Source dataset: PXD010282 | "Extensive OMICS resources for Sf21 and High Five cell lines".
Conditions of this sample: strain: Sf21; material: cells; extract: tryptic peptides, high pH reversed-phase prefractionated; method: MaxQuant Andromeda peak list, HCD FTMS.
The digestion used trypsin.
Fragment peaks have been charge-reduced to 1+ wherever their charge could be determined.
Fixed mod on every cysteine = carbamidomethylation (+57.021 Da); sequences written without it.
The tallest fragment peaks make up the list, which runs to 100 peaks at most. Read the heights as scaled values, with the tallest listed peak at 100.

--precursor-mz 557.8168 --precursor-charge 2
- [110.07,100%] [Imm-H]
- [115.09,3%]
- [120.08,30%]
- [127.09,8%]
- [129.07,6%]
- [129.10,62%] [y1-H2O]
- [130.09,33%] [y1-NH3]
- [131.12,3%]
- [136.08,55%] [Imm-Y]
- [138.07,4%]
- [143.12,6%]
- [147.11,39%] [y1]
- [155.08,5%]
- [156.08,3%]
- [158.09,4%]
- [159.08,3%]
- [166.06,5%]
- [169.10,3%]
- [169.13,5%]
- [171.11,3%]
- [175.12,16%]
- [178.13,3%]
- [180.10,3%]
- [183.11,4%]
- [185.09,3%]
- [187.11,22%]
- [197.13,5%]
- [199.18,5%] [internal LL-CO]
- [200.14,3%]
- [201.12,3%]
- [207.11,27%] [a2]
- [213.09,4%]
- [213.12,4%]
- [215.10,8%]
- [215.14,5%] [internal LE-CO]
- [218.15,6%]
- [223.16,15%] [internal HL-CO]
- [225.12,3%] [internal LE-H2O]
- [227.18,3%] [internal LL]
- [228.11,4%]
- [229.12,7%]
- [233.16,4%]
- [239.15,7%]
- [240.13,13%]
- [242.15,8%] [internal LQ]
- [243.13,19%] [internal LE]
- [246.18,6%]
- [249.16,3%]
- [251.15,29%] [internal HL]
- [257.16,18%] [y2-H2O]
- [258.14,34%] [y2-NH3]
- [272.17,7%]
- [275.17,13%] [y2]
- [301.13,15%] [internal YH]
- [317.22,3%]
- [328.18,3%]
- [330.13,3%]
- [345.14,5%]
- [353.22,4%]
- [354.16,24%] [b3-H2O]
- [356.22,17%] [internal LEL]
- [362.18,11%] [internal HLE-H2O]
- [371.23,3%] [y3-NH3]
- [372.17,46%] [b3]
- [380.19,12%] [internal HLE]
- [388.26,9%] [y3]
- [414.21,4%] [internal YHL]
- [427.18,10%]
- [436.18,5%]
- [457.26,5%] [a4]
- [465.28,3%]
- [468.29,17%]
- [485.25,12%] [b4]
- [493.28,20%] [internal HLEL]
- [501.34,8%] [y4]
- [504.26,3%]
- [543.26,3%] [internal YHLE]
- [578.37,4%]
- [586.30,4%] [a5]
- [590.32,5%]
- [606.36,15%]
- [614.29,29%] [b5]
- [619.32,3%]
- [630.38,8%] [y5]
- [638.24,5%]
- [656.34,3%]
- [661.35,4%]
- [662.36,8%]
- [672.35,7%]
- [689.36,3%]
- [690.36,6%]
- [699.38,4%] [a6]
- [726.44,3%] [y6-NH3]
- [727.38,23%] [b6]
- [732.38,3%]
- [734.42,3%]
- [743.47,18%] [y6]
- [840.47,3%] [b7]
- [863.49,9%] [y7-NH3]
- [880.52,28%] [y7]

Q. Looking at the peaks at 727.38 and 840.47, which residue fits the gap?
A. The residue matching the gap of 113.09 is leucine or isoleucine (L/I), residue mass 113.08.

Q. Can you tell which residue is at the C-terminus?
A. K, that is, lysine.

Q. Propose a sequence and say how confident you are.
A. AYHLELLQK
ID confidence: near certain, 99%

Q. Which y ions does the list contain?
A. y1, y2, y3, y4, y5, y6 and y7.